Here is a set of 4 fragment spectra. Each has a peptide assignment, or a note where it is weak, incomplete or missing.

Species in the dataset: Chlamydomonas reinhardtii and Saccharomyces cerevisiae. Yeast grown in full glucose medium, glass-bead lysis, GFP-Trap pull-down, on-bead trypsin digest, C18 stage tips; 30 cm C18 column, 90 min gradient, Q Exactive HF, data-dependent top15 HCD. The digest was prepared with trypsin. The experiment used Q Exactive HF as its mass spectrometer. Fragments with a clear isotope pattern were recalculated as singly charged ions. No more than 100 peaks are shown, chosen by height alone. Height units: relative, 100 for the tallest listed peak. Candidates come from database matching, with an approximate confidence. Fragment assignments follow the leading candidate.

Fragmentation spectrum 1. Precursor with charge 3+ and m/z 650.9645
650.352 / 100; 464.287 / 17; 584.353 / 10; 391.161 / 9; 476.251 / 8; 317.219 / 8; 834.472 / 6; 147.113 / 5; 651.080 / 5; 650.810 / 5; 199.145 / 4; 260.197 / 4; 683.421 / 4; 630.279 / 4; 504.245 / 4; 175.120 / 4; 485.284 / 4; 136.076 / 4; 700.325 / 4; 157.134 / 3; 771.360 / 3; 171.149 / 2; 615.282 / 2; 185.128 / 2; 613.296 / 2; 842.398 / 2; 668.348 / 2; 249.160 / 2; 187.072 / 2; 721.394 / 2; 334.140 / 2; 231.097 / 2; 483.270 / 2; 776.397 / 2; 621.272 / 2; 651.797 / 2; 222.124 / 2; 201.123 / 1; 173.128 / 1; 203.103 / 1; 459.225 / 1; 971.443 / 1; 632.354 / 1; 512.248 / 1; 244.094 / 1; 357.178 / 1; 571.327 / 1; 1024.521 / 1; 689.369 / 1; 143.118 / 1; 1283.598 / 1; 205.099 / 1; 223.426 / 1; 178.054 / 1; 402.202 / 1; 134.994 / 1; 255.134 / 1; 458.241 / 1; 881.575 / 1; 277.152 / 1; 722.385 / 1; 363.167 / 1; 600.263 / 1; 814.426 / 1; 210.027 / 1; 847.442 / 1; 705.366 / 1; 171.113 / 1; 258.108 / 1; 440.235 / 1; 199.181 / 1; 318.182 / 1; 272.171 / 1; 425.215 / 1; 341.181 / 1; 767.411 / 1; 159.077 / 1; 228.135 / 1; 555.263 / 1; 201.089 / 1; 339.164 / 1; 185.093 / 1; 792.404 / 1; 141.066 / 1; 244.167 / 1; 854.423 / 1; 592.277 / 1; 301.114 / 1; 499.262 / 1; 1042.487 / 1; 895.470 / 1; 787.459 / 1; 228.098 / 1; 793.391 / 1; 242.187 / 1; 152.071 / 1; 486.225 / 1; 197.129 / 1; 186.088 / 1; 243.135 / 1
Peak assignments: 136.08 immonium Y, 175.12 y1+, 203.10 a2+, 231.10 b2+, 425.22 y3+, 486.23 y9++, 512.25 y4+, 613.30 y5+, 700.33 y6+, 771.36 y7+, 842.40 y8+, 971.44 y9+, 1042.49 y10+
Peptide candidates:
1. TELDYQGTAEAASTSYSR isolated at M+1: 90%
Modified residues: none
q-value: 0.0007
Protein: Protein ORM1 (ORM1, P53224)
Taxon: Saccharomyces cerevisiae

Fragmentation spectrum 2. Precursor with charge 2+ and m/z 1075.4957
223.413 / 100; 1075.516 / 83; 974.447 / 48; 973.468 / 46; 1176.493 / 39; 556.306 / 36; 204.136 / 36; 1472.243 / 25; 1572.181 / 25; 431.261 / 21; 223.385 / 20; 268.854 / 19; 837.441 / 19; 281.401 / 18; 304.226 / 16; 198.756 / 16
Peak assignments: 204.14 y2+, 431.26 y4+, 556.31 b5+, 973.47 b9+
Peptide candidates:
1. ALKQDSNDTSDSPQDDQVGK isolated at M+2: 55%
2. something unlisted: 45%

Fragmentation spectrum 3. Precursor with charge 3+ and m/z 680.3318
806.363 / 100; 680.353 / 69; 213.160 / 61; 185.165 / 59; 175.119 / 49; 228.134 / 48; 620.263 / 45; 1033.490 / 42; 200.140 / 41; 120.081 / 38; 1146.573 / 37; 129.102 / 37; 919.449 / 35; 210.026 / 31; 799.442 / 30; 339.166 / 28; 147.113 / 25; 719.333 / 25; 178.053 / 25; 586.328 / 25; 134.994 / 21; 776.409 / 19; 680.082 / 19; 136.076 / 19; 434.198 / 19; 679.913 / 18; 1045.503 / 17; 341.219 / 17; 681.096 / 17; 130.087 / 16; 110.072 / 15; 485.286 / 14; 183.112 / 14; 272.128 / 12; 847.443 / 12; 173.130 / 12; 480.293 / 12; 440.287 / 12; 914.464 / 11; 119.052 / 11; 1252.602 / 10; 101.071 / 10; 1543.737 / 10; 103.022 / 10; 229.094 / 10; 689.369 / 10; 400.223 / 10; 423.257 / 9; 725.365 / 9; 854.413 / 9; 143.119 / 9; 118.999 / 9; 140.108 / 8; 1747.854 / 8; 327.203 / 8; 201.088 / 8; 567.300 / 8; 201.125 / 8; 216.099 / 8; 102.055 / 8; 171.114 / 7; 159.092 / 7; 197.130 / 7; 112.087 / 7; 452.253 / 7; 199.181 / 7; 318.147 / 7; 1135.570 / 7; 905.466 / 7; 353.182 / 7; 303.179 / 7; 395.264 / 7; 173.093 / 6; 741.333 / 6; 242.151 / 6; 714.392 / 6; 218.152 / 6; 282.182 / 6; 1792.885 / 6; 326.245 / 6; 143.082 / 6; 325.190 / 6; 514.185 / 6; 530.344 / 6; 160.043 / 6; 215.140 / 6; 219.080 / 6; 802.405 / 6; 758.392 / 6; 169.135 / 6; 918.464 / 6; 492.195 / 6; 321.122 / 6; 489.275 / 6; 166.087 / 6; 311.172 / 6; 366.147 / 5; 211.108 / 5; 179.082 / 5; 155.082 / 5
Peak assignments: 101.07 immonium Q, 102.06 a1+, 112.09 immonium R-NH3, 120.08 immonium F, 173.09 a2+, 175.12 y1+, 201.09 b2+, 272.13 b3+, 303.18 y2+, 353.18 b4-H2O+, 400.22 y7++, 530.34 y4+, 725.37 y13++, 799.44 y7+, 914.46 y8+, 919.45 y17++, 1045.50 y9+
Peptide candidates:
1. EAAVM(ox)AFGSIMDGPDKVQR isolated at M+1: 99%
Modified residues: oxidation on M5
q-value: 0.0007
Protein: Importin subunit beta-1 (KAP95, Q06142)
Taxon: Saccharomyces cerevisiae

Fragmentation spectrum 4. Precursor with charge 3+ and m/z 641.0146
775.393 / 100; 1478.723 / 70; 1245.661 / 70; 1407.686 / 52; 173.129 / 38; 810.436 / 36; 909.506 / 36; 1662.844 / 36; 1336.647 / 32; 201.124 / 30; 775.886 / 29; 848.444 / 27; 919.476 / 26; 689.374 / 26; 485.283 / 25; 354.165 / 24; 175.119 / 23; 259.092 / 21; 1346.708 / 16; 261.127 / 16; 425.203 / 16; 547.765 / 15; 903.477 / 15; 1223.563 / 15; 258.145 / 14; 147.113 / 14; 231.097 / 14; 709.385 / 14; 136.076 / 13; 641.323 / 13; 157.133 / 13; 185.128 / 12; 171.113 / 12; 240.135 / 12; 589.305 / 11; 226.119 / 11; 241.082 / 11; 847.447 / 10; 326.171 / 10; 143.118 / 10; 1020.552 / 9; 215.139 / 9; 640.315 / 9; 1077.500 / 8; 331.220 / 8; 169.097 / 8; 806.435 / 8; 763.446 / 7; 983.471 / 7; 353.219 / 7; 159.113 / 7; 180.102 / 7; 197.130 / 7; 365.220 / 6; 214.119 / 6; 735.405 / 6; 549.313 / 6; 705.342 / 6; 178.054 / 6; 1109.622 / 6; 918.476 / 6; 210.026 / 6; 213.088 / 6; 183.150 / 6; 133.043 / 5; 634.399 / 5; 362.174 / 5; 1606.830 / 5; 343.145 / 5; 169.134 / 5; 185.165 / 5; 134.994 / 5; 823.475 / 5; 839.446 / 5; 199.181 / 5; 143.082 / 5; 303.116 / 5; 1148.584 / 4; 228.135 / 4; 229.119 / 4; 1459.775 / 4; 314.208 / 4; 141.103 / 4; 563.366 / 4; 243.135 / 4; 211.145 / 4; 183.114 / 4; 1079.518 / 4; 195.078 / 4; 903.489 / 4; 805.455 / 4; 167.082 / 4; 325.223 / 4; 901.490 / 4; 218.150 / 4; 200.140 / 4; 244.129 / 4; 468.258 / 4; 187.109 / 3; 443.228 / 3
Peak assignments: 173.13 a2+, 175.12 y1+, 183.11 b2-H2O+, 200.14 y3-NH3++, 201.12 b2+, 314.21 b3+, 443.23 b4-H2O+, 563.37 y4+, 634.40 y5+, 763.45 y6+, 1020.55 y8+, 1245.66 y10+, 1346.71 y11+, 1606.83 y13+
Peptide candidates:
1. SLIM(ox)LTPQEQEAFLKR isolated at M+1: 99%
Modified residues: oxidation on M4
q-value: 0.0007
Protein: ATP-dependent RNA helicase HCA4 (HCA4, P20448)
Taxon: Saccharomyces cerevisiae